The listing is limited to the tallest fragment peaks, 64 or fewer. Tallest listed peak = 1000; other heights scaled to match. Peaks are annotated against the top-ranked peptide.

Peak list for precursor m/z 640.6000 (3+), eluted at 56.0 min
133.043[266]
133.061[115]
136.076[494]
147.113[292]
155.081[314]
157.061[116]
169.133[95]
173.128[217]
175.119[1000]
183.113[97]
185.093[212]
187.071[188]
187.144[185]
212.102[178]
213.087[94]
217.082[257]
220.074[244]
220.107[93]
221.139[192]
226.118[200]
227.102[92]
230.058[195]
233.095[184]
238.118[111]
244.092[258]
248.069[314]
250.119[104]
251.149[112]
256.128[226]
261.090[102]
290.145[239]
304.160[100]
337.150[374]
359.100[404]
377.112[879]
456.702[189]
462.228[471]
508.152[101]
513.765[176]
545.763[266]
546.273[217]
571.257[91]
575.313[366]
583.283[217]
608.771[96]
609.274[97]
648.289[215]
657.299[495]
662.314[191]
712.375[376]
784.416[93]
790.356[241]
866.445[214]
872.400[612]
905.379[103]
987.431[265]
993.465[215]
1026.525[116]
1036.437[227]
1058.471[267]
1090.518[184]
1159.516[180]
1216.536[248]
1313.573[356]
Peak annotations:
y1: 175.12
y2: 290.15
y4: 462.23
y5: 575.31
y6: 712.38
y7: 872.40
y8: 987.43
y9: 1058.47
y10: 1159.52
y11: 1216.54
y11^2+: 608.77
y12^2+: 657.30
b2: 248.07
b3: 377.11
b4: 508.15
y10-H2O^2+: 571.26
y12-H2O^2+: 648.29
b2-H2O: 230.06
b3-H2O: 359.10
a1: 133.04
a2: 220.07
internal-PG: 155.08
internal-AD: 187.07
internal-SE: 217.08
internal-EM-CO: 233.10
internal-PGT-H2O: 238.12
internal-HI: 251.15
internal-PGT: 256.13
internal-EM: 261.09
y11^2+ 13C: 609.27
Possible peptides: {"C[Carbamidomethyl]SEMVPGTADC[Carbamidomethyl]HITADR": "90%"}
PTMs: carbamidomethylation on C1 and carbamidomethylation on C11
Formula: C75H122N24O29S3
Calculated monoisotopic mass: 1918.7972 Da
Matched intensity: 58%
Backbone bonds with an ion: 14 of 16
Protein match: 3-galactosyl-N-acetylglucosaminide 4-alpha-L-fucosyltransferase FUT3 (FUT3, P21217)
Location: 81-97
Neutral mass: 1918.778 Da
Residues the ladder does not order: C1-S2, T14-A15

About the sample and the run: The sample was taken from Homo sapiens. The proteins had been digested by trypsin. Fragmentation technique: HCD.